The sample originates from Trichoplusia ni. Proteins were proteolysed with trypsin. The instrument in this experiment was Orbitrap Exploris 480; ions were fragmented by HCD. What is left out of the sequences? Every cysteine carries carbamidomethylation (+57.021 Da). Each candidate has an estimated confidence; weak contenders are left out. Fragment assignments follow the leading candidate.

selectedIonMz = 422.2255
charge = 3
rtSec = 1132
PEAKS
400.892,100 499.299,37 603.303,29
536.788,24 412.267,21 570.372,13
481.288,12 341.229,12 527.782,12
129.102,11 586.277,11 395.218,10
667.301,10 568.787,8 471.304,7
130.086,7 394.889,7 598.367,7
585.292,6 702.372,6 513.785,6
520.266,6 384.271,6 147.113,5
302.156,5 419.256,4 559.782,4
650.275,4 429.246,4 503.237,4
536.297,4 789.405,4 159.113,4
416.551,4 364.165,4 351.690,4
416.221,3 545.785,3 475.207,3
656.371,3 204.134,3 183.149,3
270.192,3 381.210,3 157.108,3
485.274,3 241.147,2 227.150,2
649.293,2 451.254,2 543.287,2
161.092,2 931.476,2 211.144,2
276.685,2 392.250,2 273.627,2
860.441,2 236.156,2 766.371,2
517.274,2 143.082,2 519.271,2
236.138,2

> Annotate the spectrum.
  147.113 y1 +K
  204.134 y2 +G
  364.165 y3 +C
  520.266 y4 +R
  667.301 y5 +M(+15.99)
  766.371 y6 +V
  270.192 b2 +RL
  341.229 b3 +A
  412.267 b4 +A
  499.299 b5 +S
  598.367 b6 +V
  451.254 b8²⁺ +M(+15.99)R
  559.782 b10²⁺ +CG
  129.102 y1-H2O
  130.086 y1-NH3
  503.237 y4-NH3
  603.303 y5-CH4SO
  650.275 y5-NH3
  702.372 y6-CH4SO
  789.405 y7-CH4SO
  860.441 y8-CH4SO
  931.476 y9-CH4SO
  481.288 b5-H2O
  241.147 b5-H2O²⁺
  384.271 a4
  471.304 a5
  570.372 a6
  400.892 precursor-CH4SO³⁺
  416.221 precursor-H2O³⁺
  416.551 precursor-NH3³⁺

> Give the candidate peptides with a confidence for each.
RLAASVM(+15.99)RCGK [99%]

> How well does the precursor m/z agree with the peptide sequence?
By calculation the m/z is 422.2253, which means an error of +0.5 ppm.

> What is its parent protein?
Ribosomal protein L19 (LOC113496638, A0A7E5VTX2), residues 9 to 19.

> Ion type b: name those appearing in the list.
b2, b3, b4, b5, b6, b8 and b10.

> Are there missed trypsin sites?
The chain stayed uncut after R1 and R8, which makes 2.